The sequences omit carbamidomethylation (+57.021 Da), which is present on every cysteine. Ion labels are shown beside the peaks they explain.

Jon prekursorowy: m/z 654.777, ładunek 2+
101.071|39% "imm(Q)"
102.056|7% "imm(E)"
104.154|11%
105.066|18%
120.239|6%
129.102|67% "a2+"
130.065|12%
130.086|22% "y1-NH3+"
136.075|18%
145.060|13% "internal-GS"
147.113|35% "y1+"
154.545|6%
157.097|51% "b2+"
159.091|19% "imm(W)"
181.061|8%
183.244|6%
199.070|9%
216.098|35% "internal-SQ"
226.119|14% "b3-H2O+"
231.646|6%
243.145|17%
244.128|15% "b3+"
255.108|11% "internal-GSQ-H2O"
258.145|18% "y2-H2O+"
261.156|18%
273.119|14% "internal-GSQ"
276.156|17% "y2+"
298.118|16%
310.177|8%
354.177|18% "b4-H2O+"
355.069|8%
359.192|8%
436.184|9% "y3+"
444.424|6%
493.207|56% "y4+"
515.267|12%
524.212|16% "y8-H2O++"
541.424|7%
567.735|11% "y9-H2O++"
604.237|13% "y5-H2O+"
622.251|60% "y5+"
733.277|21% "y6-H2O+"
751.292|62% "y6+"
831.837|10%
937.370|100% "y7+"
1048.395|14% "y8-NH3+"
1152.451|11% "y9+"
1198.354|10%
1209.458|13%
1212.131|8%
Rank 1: VGSQWEEGCEK
Conf.: 99%
Elemental formula: C54H81N15O21S; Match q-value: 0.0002; Taxon: Salmo salar; Neutral mass: 1307.539 Da

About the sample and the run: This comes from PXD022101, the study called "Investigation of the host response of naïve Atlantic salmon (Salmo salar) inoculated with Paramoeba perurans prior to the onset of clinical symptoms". This sample is of Salmo salar origin. Sample conditions: material: blood serum. Proteolysis was carried out with trypsin. Precursors were fragmented using HCD; instrument: Q Exactive.